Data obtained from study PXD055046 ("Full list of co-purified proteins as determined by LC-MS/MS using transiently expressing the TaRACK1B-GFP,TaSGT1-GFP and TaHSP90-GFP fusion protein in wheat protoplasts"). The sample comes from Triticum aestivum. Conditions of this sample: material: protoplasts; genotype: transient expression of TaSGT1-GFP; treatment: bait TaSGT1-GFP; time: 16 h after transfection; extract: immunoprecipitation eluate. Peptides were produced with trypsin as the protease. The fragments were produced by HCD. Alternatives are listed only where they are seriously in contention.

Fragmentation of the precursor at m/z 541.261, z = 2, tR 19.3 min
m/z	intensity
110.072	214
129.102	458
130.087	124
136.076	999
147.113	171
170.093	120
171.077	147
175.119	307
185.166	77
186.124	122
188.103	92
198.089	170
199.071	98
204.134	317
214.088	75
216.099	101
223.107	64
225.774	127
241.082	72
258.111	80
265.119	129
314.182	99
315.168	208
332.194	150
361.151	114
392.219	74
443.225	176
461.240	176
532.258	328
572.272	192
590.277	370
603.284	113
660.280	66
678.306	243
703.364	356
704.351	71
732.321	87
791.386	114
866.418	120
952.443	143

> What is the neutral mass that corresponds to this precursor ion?
In daltons, 1080.507, from (m/z − 1.00728) × 2.

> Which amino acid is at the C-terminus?
It is lysine (K).

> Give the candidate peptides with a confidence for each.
{"QSYLEEQGK": "99%"}

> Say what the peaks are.
y1-H2O = 129.102, y1-NH3 = 130.087, imm Y = 136.076, y1 = 147.113, y2-H2O = 186.124, a2 = 188.103, b2-H2O = 198.089, b2-NH3 = 199.071, y2 = 204.134, b2 = 216.099, int(EQ) = 258.111, y3-H2O = 314.182, y3-NH3 = 315.168, y3 = 332.194, b3-H2O = 361.151, y4-H2O = 443.225, y4 = 461.240, precursor-H2O^2 = 532.258, y5-H2O = 572.272, y5 = 590.277, b5-H2O = 603.284, y6 = 703.364, b6-H2O = 732.321, y7 = 866.418

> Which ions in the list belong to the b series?
b2.

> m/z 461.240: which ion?
The ion at m/z 461.240 is y4, corresponding to the last 4 residues (EQGK), charge 1+.

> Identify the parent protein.
Mg-protoporphyrin IX chelatase (LOC123149231, A0A3B6RQT6), residues 314 to 322; number of other genes with the same peptide: 4.